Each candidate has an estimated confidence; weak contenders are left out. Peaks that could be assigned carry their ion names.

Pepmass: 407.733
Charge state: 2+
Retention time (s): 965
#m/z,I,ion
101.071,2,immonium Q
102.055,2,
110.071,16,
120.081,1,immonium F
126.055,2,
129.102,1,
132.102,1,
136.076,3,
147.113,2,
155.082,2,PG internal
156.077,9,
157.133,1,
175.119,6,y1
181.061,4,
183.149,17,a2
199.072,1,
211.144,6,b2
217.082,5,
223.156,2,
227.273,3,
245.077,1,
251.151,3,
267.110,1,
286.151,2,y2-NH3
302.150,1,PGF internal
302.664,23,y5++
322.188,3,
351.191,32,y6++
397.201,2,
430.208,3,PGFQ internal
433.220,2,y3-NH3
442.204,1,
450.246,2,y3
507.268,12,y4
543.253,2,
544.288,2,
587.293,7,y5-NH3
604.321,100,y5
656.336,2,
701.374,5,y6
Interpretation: LPPGFQR [secure, 99%]
Modified residues: none
Theoretical neutral mass: 813.4497 Da
Matched intensity: 76%
Bond coverage: 5 of 6
Neutral mass: 813.451 Da

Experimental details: The sample was digested using trypsin. Fragmentation | HCD.